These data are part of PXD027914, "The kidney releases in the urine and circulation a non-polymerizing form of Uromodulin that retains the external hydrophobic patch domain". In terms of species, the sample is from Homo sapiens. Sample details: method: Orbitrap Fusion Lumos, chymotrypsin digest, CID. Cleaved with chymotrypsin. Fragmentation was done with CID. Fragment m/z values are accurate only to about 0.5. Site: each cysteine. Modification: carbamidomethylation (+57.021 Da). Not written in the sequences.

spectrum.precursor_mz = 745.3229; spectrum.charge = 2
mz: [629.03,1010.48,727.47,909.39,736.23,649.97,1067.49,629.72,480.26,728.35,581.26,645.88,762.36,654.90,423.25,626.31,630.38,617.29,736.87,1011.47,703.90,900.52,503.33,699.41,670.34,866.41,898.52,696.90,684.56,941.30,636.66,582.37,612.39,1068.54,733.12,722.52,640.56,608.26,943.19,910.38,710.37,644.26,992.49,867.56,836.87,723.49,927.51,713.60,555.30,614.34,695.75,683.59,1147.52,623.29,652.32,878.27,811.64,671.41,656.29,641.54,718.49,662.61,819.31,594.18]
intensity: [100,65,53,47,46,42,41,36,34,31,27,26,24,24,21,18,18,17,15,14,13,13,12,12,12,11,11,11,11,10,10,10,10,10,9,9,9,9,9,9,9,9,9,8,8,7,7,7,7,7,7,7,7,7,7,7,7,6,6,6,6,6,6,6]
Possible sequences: {"VSRCGSN(+0.98)FTGPSGY": 0.95}
Chemical formula: C62H92N18O23S
Calculated monoisotopic mass: 1488.6303 Da
Cleavages seen: 8 of 13
Protein match: Cubilin (CUBN, O60494)
Location: 2917-2930
Order taken from the database: R3-C4, G5-N7, P11-S12, G13-Y14
Peak assignments:
y4	423.25
y5	480.26
y6	581.26
y7	728.35
y12++	652.32
y13++	695.75
b4	503.33
b7	762.36
b8	909.39
b9	1010.48
b10	1067.49
b12++	626.31
y7-H2O	710.37
b6-NH3	630.38
b9-H2O	992.49
precursor-H2O++	736.23
y6 M+1	582.37
b8 M+1	910.38
b9 M+1	1011.47
b10 M+1	1068.54